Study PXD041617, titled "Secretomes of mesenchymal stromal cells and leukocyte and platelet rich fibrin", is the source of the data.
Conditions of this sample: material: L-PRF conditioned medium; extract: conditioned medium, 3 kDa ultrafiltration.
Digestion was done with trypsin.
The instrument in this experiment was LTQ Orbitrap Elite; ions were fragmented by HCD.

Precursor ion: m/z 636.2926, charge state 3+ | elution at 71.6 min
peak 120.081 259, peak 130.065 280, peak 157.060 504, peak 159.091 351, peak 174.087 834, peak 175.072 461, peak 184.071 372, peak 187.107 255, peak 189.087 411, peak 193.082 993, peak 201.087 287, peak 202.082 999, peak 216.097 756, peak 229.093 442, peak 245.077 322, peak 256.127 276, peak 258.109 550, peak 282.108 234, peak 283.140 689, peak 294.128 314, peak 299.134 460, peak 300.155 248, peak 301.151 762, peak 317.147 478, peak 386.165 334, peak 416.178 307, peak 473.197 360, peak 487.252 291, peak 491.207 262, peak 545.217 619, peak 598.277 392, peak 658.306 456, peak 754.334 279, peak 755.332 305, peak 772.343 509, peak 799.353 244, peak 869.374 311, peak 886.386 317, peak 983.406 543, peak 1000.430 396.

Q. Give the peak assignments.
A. 174.087: a2 | 175.072: y2-18 | 184.071: b2-18 | 187.107: SV internal | 189.087: TS internal | 193.082: y2 | 201.087: EA internal | 202.082: b2 | 216.097: SQ internal | 229.093: NN internal | 245.077: DE internal | 283.140: b3-18 | 294.128: y3 | 299.134: SQT-18 internal | 300.155: VEA internal | 301.151: b3 | 317.147: SQT internal | 416.178: b4 | 491.207: y5-18 | 545.217: b5 | 598.277: y17^3 | 658.306: b6 | 754.334: b7-18 | 755.332: b7-17 | 772.343: b7 | 869.374: b8-17 | 886.386: b8 | 983.406: b9-17 | 1000.430: b9

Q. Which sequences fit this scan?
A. NSVDELNNNVEAVSQTSS
Confidence: 99%